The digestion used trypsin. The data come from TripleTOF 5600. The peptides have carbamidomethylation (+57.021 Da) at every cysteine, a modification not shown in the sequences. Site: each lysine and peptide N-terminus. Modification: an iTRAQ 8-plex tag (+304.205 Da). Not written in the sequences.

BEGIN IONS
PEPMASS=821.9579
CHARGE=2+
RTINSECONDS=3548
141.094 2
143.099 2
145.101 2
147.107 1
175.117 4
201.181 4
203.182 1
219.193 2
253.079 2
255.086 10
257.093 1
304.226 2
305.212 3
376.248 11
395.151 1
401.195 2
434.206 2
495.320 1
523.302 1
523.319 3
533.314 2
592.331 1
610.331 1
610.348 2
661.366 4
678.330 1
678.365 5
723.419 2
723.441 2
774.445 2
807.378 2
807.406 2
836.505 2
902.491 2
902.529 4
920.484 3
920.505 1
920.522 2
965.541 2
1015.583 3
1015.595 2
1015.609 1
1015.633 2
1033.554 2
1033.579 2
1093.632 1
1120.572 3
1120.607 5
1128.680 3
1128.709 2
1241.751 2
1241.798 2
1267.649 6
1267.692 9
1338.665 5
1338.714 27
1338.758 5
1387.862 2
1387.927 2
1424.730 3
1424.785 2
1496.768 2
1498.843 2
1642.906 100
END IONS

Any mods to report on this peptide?
Modifications to report: none.

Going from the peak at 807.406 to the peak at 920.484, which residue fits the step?
The step is 113.078; leucine or isoleucine (L/I) has residue mass 113.084 and matches it.

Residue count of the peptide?
11 residues in total.

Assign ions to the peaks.
1642.906 parent; 376.248 b1; 1267.649 y10; 1120.607 y9; 678.365 y5; 175.117 y1; 305.212 intact tag; 920.484 y7; 523.319 b2; 610.348 b3; 836.505 b5; 723.441 b4; 902.491 y7-H2O; 807.406 y6; 434.206 y3-NH3; 1033.579 y8; 1093.632 b7; 495.320 a2; 592.331 b3-H2O

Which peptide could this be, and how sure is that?
1. AFSIIEQVFER: 99%